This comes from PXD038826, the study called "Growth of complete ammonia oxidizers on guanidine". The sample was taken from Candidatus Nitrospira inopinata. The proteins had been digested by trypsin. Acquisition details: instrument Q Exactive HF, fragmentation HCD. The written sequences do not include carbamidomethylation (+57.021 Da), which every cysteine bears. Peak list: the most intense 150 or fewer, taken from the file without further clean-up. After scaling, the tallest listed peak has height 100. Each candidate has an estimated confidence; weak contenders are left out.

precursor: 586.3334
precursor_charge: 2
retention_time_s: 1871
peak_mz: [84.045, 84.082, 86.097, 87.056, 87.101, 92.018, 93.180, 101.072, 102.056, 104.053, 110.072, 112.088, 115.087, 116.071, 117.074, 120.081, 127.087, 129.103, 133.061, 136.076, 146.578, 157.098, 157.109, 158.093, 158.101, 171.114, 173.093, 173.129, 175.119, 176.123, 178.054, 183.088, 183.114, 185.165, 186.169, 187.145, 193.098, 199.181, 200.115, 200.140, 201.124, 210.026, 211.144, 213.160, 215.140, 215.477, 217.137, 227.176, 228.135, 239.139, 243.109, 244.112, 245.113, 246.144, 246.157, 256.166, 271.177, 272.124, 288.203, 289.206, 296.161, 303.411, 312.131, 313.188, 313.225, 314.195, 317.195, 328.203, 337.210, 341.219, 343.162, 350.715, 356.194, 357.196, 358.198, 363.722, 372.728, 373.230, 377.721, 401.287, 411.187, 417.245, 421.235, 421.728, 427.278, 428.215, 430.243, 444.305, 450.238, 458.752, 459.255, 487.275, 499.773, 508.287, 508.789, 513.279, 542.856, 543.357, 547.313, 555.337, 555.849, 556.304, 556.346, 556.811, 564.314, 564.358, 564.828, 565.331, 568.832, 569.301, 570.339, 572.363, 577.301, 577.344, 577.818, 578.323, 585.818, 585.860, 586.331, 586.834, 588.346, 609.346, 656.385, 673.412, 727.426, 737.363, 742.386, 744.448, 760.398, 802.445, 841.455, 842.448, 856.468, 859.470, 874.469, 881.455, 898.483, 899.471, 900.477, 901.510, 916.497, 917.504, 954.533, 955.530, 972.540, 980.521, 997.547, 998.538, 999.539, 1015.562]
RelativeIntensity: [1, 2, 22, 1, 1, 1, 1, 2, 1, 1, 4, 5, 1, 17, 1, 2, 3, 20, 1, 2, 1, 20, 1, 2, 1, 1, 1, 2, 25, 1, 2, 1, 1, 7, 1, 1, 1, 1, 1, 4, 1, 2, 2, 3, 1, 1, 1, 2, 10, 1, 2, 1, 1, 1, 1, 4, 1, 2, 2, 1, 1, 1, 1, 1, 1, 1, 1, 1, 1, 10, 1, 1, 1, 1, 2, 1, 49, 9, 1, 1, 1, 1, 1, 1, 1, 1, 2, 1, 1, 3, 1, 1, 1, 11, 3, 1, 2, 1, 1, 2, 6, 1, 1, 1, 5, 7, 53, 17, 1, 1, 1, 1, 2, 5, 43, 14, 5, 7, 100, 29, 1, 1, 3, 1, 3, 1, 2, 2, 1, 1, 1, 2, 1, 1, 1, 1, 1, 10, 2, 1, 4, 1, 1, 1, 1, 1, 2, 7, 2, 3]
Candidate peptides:
  [Carbamyl]-IVGDATQLRR [85%]
Formula: C48H86N18O16
Error: +4.5 ppm
Matched intensity: 63%
Observed mass: 1170.652 Da
Marked peaks: 586.331 parent++, 372.728 y6++, 577.818 parent-NH3++, 586.834 parent++ isotope, 175.119 y1, 86.097 imm. L/I, 129.103 a1, 157.098 b1, 578.323 parent-NH3++ isotope, 508.287 y9++, 899.471 y8-NH3, 373.230 y6++ isotope, 998.538 y9-NH3, 112.088 imm. R-NH3, 916.497 y8, 256.166 b2, 656.385 y5-NH3, 508.789 y9++ isotope, 458.752 y8++, 1015.562 y9, 727.426 y6-NH3, 158.093 y1-NH3, 842.448 y7-NH3, 997.547 b9, 900.477 y8-NH3 isotope, 744.448 y6, 555.337 y4-NH3, 101.072 imm. Q, 430.243 y7++, 272.124 internal-VGD, 999.539 y9-NH3 isotope, 176.123 y1 isotope, 859.470 y7, 427.278 y3-NH3, 84.045 imm. Q-NH3, 980.521 b9-NH3, 363.722 y6-H2O++, 499.773 y9-NH3++, 337.210 y5++, 173.093 internal-AT, 313.188 b3, 157.109 y1-H2O, 917.504 y8 isotope, 459.255 y8++ isotope, 444.305 y3, 673.412 y5, 898.483 y8-H2O, 87.101 imm. L/I isotope, 428.215 b4, 572.363 y4, 158.101 b1 isotope, 450.238 y8-NH3++, 343.162 internal-VGDA, 421.235 y7-H2O++, 328.203 y5-H2O++, 421.728 y7-NH3++